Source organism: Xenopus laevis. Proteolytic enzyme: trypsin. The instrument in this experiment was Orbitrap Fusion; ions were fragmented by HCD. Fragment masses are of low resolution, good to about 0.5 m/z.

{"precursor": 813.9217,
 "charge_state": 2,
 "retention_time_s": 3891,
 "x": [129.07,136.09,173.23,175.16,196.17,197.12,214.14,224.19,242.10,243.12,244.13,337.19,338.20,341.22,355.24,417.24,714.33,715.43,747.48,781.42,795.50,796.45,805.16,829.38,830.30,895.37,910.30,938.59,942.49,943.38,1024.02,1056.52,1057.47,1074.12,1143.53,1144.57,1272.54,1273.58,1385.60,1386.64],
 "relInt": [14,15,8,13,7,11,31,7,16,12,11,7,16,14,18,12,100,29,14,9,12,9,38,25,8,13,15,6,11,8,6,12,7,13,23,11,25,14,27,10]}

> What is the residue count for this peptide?
A total of 14 residues.

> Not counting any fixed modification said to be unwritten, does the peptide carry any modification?
The answer is no.

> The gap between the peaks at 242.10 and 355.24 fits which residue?
The residue matching the gap of 113.14 is leucine or isoleucine (L/I), residue mass 113.08.

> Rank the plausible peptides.
QLLESNLDPAELER
P(correct): 99%

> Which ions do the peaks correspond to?
175.16 is y1, 214.14 is a2, 224.19 is b2-18, 242.10 is b2, 337.19 is b3-18, 338.20 is b3-17, 355.24 is b3, 417.24 is y3, 714.33 is y6, 715.43 is y6 M+1, 781.42 is b7-17, 805.16 is precursor-18^2, 829.38 is y7, 830.30 is y7 M+1, 895.37 is b8-18, 942.49 is y8, 943.38 is y8 M+1, 1056.52 is y9, 1057.47 is y9 M+1, 1143.53 is y10, 1144.57 is y10 M+1, 1272.54 is y11, 1273.58 is y11 M+1, 1385.60 is y12, 1386.64 is y12 M+1

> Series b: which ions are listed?
b2 and b3.